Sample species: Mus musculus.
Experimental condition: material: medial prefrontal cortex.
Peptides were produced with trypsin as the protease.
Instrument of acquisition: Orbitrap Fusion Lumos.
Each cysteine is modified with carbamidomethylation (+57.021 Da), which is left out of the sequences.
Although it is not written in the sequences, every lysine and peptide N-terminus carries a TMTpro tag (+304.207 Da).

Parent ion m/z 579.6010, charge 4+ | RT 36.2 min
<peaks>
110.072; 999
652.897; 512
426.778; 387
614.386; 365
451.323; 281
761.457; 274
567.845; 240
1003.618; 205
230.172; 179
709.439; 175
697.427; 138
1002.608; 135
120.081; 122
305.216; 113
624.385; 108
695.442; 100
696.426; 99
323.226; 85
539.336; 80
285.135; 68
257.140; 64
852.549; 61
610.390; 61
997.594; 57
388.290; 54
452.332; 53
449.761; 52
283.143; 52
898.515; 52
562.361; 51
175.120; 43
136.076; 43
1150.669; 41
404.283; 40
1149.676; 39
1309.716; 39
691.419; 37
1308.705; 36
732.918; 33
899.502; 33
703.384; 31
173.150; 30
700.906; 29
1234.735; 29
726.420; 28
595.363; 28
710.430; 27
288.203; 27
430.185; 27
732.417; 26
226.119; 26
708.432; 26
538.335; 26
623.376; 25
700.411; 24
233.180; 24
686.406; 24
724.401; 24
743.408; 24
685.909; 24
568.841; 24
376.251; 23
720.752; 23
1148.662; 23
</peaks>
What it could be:
  KDPQGLGLHFYK 99%
Modifications: only the fixed ones
Theoretical neutral mass: 2314.3619 Da
Precursor mass error: +5.6 ppm
Intensity explained: 66%
Bonds covered: 9 of 11
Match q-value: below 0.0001
Source protein: Nuclear pore complex protein Nup155 (Nup155, Q99P88)
Location: 940-951
Taxon: Mus musculus
Precursor neutral mass: 2314.375 Da
Labelled peaks:
y1 451.32
y2 614.39
y3 761.46
y4 898.52
y4 2+ 449.76
y10 2+ 732.42
b2 852.55
b2 2+ 426.78
b4 2+ 539.34
b5 2+ 567.85
b6 2+ 624.39
b7 2+ 652.90
b8 2+ 709.44
internal-PQ 226.12
internal-HF-CO 257.14
internal-PQG 283.14
internal-HF 285.14
imm H 110.07
imm F 120.08
imm Y 136.08
intact tag 305.22
y10 2+ M+1 732.92